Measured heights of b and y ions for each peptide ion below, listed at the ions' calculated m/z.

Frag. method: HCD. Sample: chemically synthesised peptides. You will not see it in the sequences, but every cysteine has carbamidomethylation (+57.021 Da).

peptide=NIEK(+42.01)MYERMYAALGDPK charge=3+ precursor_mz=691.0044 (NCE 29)
147.113	8	y1
228.134	22	b2
244.166	100	y2
357.177	9	b3
416.214	6	y4
527.282	3	b4
529.298	2	y5
553.769	7	b8 2+
600.335	4	y6
625.814	3	y11 2+
671.372	9	y7
707.345	9	y12 2+
772.865	15	y13 2+
834.436	2	y8
857.918	19	y14 2+
914.424	2	b15 2+
922.440	62	y15 2+
1237.570	2	b9
1471.671	6	b11

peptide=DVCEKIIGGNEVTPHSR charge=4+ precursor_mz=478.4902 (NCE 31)
175.119	8	y1
200.109	6	y3 2+
215.103	16	b2
248.635	23	y4 2+
262.151	8	y2
299.159	10	y5 2+
348.693	2	y6 2+
375.133	7	b3
399.210	10	y3
427.230	1	y12 3+
470.236	4	y8 2+
496.263	100	y4
498.746	5	y9 2+
504.176	10	b4
527.257	17	y10 2+
566.286	6	y15 3+
583.799	8	y11 2+
597.310	80	y5
599.309	5	y16 3+
608.287	1	b11 2+
632.271	8	b5
696.379	32	y6
704.389	1	y13 2+
745.355	27	b6
825.421	9	y7
1053.507	5	y10

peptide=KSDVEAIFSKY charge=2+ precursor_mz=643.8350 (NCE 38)
182.081	10	y1
216.134	100	b2
310.176	45	y2
331.161	21	b3
397.208	24	y3
430.230	10	b4
544.277	24	y4
559.272	17	b5
630.309	48	b6
657.361	7	y5
728.398	7	y6
743.393	45	b7
857.440	3	y7
890.462	10	b8
977.494	7	b9
1158.568	7	y10

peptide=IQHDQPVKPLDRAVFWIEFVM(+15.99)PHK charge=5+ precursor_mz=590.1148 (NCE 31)
147.113	27	y1
191.116	10	y3 2+
242.150	37	b2
264.634	6	y4 2+
284.172	39	y2
314.168	13	y5 2+
360.177	3	b6 2+
379.209	13	b3
381.224	100	y3
387.702	21	y6 2+
409.711	3	b7 2+
452.223	6	y7 2+
476.597	3	b12 3+
494.236	18	b4
528.260	40	y4
533.298	18	b14 3+
582.321	53	b15 3+
622.294	35	b5
627.328	50	y5
644.348	47	b16 3+
682.042	15	b17 3+
714.391	10	b12 2+
725.057	16	b18 3+
743.406	5	y18 3+
749.910	5	b13 2+
774.397	66	y6
799.444	31	b14 2+
818.416	19	b7
872.978	60	b15 2+
888.465	5	b22 3+
903.439	58	y7
946.510	6	b8
966.018	47	b16 2+
1016.523	8	y8
1022.560	13	b17 2+
1087.081	18	b18 2+

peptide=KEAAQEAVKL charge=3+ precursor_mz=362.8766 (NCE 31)
132.102	18	y1
258.145	18	b2
260.197	100	y2
329.182	60	b3
359.265	20	y3
400.219	45	b4
430.302	23	y4
528.278	10	b5
559.345	10	y5
657.320	3	b6

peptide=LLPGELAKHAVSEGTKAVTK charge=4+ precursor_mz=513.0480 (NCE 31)
147.113	10	y1
227.175	19	b2
248.160	6	y2
347.229	2	y3
352.719	5	y7 2+
409.895	9	y12 3+
418.266	3	y4
460.756	4	y9 2+
480.287	1	b9 2+
510.292	3	b5
513.967	4	y15 3+
545.809	5	y11 2+
556.981	2	y16 3+
575.988	13	y17 3+
608.339	100	y18 3+
614.338	7	y12 2+
646.034	2	y19 3+
678.386	3	y13 2+
704.430	4	y7
713.904	4	y14 2+
770.446	3	y15 2+
833.473	2	y8
834.968	2	y16 2+
863.478	7	y17 2+
920.505	6	y9
1019.573	2	y10
1090.610	1	y11

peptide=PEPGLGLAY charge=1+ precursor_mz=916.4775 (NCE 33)
227.103	19	b2
253.118	5	y2
324.155	3	b3
381.177	9	b4
423.224	2	y4
494.261	11	b5
536.308	2	y5
551.282	8	b6
593.329	2	y6
664.366	13	b7
690.382	100	y7
735.404	10	b8

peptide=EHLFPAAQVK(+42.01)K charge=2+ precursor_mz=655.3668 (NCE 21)
147.113	3	y1
267.109	37	b2
317.218	4	y2
380.193	47	b3
416.287	2	y3
527.261	41	b4
544.345	2	y4
582.314	3	b10 2+
590.846	10	y10 2+
615.382	3	y5
686.420	3	y6
695.351	1	b6
766.388	1	b7
783.472	100	y7
894.447	2	b8
930.541	42	y8
993.515	3	b9
1043.625	33	y9
1163.621	3	b10

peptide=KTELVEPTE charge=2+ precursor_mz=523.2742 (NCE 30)
148.060	59	y1
230.150	7	b2
249.108	51	y2
346.161	96	y3
350.697	3	b6 2+
359.193	10	b3
399.224	6	b7 2+
449.748	5	b8 2+
472.277	15	b4
475.203	23	y4
571.345	55	b5
700.388	100	b6
797.440	7	b7
898.488	25	b8

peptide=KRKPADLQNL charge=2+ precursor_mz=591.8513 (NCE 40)
132.102	10	y1
246.145	8	y2
285.203	15	b2
348.711	36	b6 2+
405.253	32	b7 2+
413.298	12	b3
469.283	33	b8 2+
526.304	18	b9 2+
581.388	20	b5
696.415	100	b6
809.499	25	b7
937.558	28	b8